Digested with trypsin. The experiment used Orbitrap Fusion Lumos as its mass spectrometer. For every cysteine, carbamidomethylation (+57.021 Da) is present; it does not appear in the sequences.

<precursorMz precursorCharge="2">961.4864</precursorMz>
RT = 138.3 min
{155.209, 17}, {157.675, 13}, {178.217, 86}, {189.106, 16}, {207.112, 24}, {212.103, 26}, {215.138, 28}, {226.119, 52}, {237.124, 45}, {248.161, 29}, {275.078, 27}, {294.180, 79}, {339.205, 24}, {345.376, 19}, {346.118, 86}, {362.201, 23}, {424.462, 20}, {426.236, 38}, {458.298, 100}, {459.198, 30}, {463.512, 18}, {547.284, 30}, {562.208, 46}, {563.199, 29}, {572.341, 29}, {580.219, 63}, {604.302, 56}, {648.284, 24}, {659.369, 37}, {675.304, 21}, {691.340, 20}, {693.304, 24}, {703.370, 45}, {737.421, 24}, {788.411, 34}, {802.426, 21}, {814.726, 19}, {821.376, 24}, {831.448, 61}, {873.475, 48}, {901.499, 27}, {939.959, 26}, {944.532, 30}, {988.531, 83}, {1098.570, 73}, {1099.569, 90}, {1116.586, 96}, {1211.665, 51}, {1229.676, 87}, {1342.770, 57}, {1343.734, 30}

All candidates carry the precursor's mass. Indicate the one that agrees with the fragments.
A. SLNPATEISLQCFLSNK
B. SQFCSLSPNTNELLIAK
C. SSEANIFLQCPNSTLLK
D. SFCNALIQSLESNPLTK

Option D.

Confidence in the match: 99%
Fragment annotation:
207.112  a2
212.103  internal NP
215.138  internal LT
248.161  y2
346.118  internal CNA
426.236  internal NPLT
458.298  y4
562.208  b5-H2O
572.341  y5
580.219  b5
659.369  y6
693.304  b6
788.411  y7
901.499  y8
988.531  y9
1098.570  y10-H2O
1099.569  y10-NH3
1116.586  y10
1211.665  y11-H2O
1229.676  y11
1342.770  y12